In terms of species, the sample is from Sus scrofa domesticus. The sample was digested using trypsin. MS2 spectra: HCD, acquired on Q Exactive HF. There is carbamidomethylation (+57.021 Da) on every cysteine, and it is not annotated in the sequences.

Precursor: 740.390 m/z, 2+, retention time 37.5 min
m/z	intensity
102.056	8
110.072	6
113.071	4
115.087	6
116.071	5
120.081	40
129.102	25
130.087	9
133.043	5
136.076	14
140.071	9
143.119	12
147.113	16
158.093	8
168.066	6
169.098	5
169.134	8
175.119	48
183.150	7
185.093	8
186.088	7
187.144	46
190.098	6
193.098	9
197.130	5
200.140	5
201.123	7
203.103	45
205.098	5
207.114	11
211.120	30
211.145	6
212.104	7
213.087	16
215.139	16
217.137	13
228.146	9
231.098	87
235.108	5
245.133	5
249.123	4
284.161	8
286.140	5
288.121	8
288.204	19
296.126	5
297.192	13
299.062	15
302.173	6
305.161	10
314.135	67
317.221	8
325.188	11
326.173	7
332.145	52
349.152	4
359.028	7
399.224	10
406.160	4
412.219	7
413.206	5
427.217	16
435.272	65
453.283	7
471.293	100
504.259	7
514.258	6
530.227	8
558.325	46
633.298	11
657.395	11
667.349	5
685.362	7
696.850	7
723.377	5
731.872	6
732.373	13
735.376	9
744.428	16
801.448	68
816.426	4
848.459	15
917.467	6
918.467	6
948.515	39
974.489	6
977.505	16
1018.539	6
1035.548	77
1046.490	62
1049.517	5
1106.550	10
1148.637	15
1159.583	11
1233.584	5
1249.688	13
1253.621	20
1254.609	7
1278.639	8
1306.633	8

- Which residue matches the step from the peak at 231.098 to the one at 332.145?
  The gap is 101.047, which matches threonine (T), residue mass 101.048.

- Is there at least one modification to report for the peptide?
  No.

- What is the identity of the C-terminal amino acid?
  The residue is lysine (K).

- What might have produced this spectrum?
  TETISFGSVSPGGIK, 99%

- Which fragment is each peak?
  147.113 y(1), 317.221 y(3), 471.293 y(5), 558.325 y(6), 657.395 y(7), 744.428 y(8), 801.448 y(9), 948.515 y(10), 1035.548 y(11), 1148.637 y(12), 1249.688 y(13), 231.098 b(2), 332.145 b(3), 1106.550 b(11), 129.102 y(1)-H2O, 130.087 y(1)-NH3, 213.087 b(2)-H2O, 314.135 b(3)-H2O, 427.217 b(4)-H2O, 514.258 b(5)-H2O, 203.103 a(2), 731.872 precursor-NH3^2, 185.093 internal-SP, 187.144 internal-TI-CO, 197.130 internal-TI-H2O, 201.123 internal-IS, 205.098 internal-FG, 207.114 internal-SF-CO, 212.104 internal-PGG, 215.139 internal-TI, 235.108 internal-SF, 284.161 internal-VSP, 302.173 internal-TIS, 325.188 internal-PGGI, 102.056 imm(E), 120.081 imm(F)

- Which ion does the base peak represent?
  Ion y(5) is the peak at m/z 471.293: the last 5 residues (PGGIK), charge 1+.

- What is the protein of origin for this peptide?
  Protein 4.1 (EPB41L3, A0A8D0YFL2), residues 1307 to 1321 (other genes whose proteins hold it: 22).

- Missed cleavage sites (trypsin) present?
  No missed sites.